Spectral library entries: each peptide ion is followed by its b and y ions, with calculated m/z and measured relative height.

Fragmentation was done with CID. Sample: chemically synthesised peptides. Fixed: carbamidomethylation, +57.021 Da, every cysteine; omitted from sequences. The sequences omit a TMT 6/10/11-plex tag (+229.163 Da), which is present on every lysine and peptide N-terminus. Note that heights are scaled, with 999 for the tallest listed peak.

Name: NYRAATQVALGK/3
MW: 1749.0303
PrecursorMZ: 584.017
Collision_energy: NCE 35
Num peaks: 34
273.694 20 y3++
332.192 30 b3++
344.213 20 b1
358.747 40 y5++
367.711 20 b4++
376.276 120 y1
403.230 20 b5++
433.297 759 y2
453.753 70 b6++
473.300 20 y7++
507.276 30 b2
508.819 30 y8++
517.783 649 b7++
546.381 569 y3
567.317 669 b8++
602.835 999 b9++
617.418 609 y4
622.388 20 y10++
659.377 330 b10++
663.378 10 b3
687.888 80 b11++
703.919 40 y11++
716.487 180 y5
734.415 10 b4
805.452 20 b5
844.545 20 y6
906.500 30 b6
945.593 20 y7
1016.630 20 y8
1034.558 90 b7
1087.667 20 y9
1133.626 40 b8
1204.664 40 b9
1317.748 20 b10

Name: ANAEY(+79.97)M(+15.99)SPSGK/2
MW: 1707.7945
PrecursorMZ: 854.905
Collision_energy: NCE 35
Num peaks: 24
301.207 220 b1
352.711 50 y5++
376.276 400 y1
415.250 410 b2
426.228 30 y6++
433.297 290 y2
486.287 310 b3
520.329 150 y3
612.264 160 y8++
615.330 919 b4
617.382 999 y4
704.414 380 y5
704.805 270 y10++
851.449 20 y6
858.360 40 b5
1005.395 190 b6
1092.427 260 b7
1094.479 430 y7
1189.480 110 b8
1223.522 50 y8
1276.512 90 b9
1294.559 170 y9
1333.533 300 b10
1408.602 260 y10

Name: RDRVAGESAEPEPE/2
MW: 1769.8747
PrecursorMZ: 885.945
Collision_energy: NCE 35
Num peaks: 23
386.271 40 b1
471.209 80 y4
501.298 130 b2
507.288 70 b7++
550.804 40 b8++
586.323 100 b9++
650.844 579 b10++
657.399 30 b3
693.313 10 y13++
699.370 80 b11++
756.468 40 b4
758.320 50 y7
763.892 999 b12++
812.418 90 b13++
827.505 50 b5
944.384 20 y9
1013.569 70 b7
1015.421 10 y10
1114.490 20 y11
1171.638 50 b9
1270.591 230 y12
1300.681 70 b10
1385.618 50 y13

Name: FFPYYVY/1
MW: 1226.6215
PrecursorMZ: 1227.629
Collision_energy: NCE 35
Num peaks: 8
377.239 70 b1
524.307 330 b2
621.360 20 b3
704.329 30 y5
784.423 210 b4
851.397 80 y6
947.486 739 b5
1046.555 999 b6